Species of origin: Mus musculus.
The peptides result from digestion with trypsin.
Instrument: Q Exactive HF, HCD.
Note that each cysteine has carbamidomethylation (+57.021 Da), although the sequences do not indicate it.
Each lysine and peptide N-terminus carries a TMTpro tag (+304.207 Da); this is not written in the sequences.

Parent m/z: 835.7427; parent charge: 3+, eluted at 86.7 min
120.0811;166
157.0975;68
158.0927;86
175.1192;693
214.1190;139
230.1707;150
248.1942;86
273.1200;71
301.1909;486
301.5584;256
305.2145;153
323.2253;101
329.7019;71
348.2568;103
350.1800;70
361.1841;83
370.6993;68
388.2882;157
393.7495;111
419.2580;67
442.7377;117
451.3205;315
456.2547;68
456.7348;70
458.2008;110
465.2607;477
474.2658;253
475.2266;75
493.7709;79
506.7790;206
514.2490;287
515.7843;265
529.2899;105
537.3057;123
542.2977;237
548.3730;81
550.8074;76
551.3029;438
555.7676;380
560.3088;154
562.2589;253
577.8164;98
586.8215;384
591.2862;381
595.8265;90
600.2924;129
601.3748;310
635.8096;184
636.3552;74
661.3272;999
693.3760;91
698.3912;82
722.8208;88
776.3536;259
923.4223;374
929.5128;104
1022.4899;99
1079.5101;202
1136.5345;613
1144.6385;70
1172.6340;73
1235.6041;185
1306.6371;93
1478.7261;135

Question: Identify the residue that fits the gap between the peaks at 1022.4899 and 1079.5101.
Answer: Peak-to-peak difference 57.0202; matches glycine (G), residue mass 57.0215.

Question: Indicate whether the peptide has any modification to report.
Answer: Yes, record phosphorylation on T3.

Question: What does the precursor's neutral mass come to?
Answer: 2504.206 Da. Working: subtract the proton mass 1.00728 from the m/z, then multiply by 3.

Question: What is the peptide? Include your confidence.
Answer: RGT[+79.9663]GGVDTAAVGGVFDVSNADR, probability 99%

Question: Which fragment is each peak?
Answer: 120.0811 is F immonium, 157.0975 is internal GV, 158.0927 is y1-NH3, 175.1192 is y1, 214.1190 is internal GGV, 273.1200 is y2-NH3, 301.1909 is b3-H3PO4++, 305.2145 is cleaved tag, 329.7019 is b4-H3PO4++, 350.1800 is b3++, 361.1841 is y3, 456.7348 is b6++, 458.2008 is y4-NH3, 465.2607 is b7-H3PO4++, 475.2266 is y4, 514.2490 is b7++, 515.7843 is b8-H3PO4++, 551.3029 is b9-H3PO4++, 555.7676 is b8-H2O++, 562.2589 is y5, 586.8215 is b10-H3PO4++, 591.2862 is b9-H2O++, 600.2924 is b9++, 601.3748 is b3-H3PO4, 635.8096 is b10++, 636.3552 is b11-H3PO4++, 661.3272 is y6, 693.3760 is b13-H3PO4++, 776.3536 is y7, 923.4223 is y8, 929.5128 is b7-H3PO4, 1022.4899 is y9, 1079.5101 is y10, 1136.5345 is y11, 1172.6340 is b10-H3PO4, 1235.6041 is y12, 1306.6371 is y13, 1478.7261 is y15